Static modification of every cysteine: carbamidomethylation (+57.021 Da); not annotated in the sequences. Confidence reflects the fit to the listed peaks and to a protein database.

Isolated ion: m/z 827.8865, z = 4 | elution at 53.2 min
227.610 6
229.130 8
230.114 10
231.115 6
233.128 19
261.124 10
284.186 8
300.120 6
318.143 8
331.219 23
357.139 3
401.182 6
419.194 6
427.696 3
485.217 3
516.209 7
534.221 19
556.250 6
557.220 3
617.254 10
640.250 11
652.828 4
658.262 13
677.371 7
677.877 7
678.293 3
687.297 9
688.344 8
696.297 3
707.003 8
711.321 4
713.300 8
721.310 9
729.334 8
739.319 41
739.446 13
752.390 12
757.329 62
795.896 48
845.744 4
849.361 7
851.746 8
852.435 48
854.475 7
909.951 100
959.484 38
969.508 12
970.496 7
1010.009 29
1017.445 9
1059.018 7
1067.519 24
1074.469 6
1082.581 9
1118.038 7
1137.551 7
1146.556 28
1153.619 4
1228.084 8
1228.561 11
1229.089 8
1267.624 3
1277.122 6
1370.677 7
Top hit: CTGHTTVPYGTDTVDISQACSLIAQWDRR
Confidence: 90%
Mods: only the fixed ones; Molecular formula: C139H218N42O48S2; Error: -5.5 ppm; Share of listed intensity explained: 72%; Taxon: Myxococcus xanthus; Measured neutral mass: 3307.517 Da; Residues the ladder does not order: C1-T5, S17-Q18, C20-D27
Fragment assignments:
331.219  y2
652.828  y10++
688.344  y11++
795.896  y13++
852.435  y14++
909.951  y15++
959.484  y16++
1010.009  y17++
1067.519  y18++
1118.038  y19++
1146.556  y20++
1228.084  y21++
557.220  b5
658.262  b6
757.329  b7
427.696  b8++
1017.445  b9
1074.469  b10
696.297  b13++
1059.018  y18-NH3++
1137.551  y20-H2O++
1267.624  y22-H2O++
640.250  b6-H2O
739.319  b7-H2O
687.297  b13-H2O++
729.334  a7
233.128  internal PY-CO
261.124  internal PY
318.143  internal PYG
419.194  internal PYGT
534.221  internal PYGTD

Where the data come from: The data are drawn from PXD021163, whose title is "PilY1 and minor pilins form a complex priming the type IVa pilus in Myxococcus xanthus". Sample source (organism): Myxococcus xanthus DK 1622. Sample details: strain: DK1622 derivative. Proteins were digested with trypsin. MS/MS acquired on Q Exactive.